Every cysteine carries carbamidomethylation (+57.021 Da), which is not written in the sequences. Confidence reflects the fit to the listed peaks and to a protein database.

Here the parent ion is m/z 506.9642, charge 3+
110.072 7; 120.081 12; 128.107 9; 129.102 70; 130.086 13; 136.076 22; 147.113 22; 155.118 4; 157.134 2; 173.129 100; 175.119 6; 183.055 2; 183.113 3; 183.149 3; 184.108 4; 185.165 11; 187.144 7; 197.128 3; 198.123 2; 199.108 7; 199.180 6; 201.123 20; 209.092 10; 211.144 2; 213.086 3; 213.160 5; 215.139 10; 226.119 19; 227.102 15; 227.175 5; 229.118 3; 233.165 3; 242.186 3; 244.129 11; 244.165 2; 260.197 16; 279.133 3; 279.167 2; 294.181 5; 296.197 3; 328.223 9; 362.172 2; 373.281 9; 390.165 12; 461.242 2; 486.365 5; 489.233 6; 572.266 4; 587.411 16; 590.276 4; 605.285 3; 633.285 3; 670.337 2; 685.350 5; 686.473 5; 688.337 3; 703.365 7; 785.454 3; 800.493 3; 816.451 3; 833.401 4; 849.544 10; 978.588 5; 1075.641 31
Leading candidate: TVDKPEYVTLLLK (almost certain)
Modified residues: none
Molecular formula: C71H119N15O21
Precursor mass error: +0.2 ppm
Share of listed intensity explained: 75%
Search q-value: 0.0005
Observed mass: 1517.871 Da
Residues whose order the peaks leave open: T1-V2, D3-K4
Peaks accounted for:
147.113	y1
260.197	y2
373.281	y3
187.144	y3^2+
486.365	y4
587.411	y5
849.544	y7
978.588	y8
1075.641	y9
201.123	b2
670.337	b6
833.401	b7
129.102	y1-H2O
130.086	y1-NH3
242.186	y2-H2O
183.113	b2-H2O
173.129	a2
197.128	internal TL-H2O
199.108	internal PE-CO
199.180	internal LL-CO
209.092	internal PE-H2O
215.139	internal TL
227.102	internal PE
227.175	internal LL
244.129	internal DK
328.223	internal TLL
390.165	internal PEY
489.233	internal PEYV
703.365	internal PEYVTL
136.076	imm Y

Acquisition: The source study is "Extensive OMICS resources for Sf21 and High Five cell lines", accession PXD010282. Organisms in this study: Spodoptera frugiperda and Trichoplusia ni. Experimental condition: strain: Sf21; material: cells; extract: tryptic peptides, high pH reversed-phase prefractionated; method: MaxQuant Andromeda peak list, HCD FTMS. The digestion used trypsin. Multiply charged fragments may be listed at their singly charged m/z, since the data were charge-deconvoluted.